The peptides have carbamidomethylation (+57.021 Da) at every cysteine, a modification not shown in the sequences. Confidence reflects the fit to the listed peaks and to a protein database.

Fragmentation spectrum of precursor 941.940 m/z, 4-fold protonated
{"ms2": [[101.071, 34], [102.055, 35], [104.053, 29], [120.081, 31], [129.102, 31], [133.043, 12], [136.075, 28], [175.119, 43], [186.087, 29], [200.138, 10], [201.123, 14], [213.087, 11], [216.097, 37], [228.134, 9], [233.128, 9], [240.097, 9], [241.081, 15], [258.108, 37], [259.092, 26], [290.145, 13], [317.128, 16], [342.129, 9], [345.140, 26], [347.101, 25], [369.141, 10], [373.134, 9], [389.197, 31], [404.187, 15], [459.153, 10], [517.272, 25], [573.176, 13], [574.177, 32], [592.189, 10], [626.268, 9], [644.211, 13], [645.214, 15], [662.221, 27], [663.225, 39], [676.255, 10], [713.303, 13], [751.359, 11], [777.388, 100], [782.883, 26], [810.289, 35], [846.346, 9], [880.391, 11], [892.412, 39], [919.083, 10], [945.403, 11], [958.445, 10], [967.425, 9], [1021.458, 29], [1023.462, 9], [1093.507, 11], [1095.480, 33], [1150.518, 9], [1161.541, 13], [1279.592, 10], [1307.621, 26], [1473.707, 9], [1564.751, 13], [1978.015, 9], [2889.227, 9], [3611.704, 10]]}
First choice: SQETGDLDVGGLQETDKIIEVEEEQEDPYLNDR picked at isotope +1
Confidence in the match: 0.90
Lower-ranked matches: none
PTMs: none
Protein match: Fibulin-1 (FBLN1, P23142)
Location: 147-179
Assignments: 101.07 immonium Q, 102.06 immonium E, 136.08 immonium Y, 175.12 y1+, 216.10 b2+, 228.13 internal GGL, 290.15 y2+, 342.13 internal EDP, 345.14 b3+, 373.13 internal QED, 389.20 y6++, 404.19 y3+, 517.27 y4+, 713.30 b7-H2O+, 777.39 y6+, 846.35 b8+, 892.41 y7+, 1021.46 y8+, 1564.75 y27-H2O++

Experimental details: Sample: Homo sapiens. The sample: method: strong cation exchange fractionation; extract: strong cation exchange peptide fraction; fraction: SCX fraction 3. Protein cleavage by trypsin. Frag. method: HCD.